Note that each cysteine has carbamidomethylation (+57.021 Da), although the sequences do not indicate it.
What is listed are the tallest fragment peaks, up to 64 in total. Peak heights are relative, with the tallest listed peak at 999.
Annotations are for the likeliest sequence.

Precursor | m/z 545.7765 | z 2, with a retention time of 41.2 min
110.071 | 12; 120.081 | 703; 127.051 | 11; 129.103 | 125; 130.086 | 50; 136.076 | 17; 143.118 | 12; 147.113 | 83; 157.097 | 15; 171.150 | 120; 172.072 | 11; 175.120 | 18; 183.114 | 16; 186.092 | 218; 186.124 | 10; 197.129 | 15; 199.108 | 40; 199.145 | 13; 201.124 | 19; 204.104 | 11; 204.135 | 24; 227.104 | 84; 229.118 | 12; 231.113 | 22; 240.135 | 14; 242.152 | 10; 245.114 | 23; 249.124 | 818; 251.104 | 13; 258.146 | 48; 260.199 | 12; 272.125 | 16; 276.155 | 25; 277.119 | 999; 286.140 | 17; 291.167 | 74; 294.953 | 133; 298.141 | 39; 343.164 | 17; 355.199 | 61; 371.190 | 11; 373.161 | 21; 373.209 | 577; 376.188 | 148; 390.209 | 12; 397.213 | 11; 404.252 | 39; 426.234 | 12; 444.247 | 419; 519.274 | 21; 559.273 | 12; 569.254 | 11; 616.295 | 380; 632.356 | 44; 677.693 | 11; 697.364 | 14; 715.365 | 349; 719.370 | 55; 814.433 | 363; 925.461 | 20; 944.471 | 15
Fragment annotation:
m/z 120.081: imm F
m/z 129.103: y1-H2O+
m/z 130.086: y1-NH3+
m/z 147.113: y1+
m/z 157.097: int(VG)
m/z 171.150: int(VV-CO)
m/z 199.108: int(PE-CO)
m/z 199.145: int(VV)
m/z 201.124: int(EV-CO)
m/z 227.104: int(PE)
m/z 229.118: int(EV)
m/z 249.124: a2+
m/z 258.146: y2-H2O+
m/z 272.125: int(VGD)
m/z 276.155: y2+
m/z 277.119: b2+
m/z 298.141: int(APE)
m/z 343.164: int(VGDA)
m/z 355.199: y3-H2O+
m/z 373.209: y3+
m/z 376.188: b3+
m/z 426.234: y4-H2O+
m/z 444.247: y4+
m/z 559.273: y5+
m/z 616.295: y6+
m/z 715.365: y7+
m/z 814.433: y8+
m/z 925.461: y9-H2O+
Interpretation: FEVVGDAPEK, probability 99%
Molecular formula: C49H75N11O17 | Monoisotopic mass: 1089.5342 Da | Precursor error: +3.9 ppm | Share of listed intensity explained: 85% | From protein: SUMO-activating enzyme subunit 2 (UBA2, Q9UBT2) | Location: 544-553 | Stretches of unproven order: F1-E2

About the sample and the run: Derived from Homo sapiens. The data were collected using HCD fragmentation.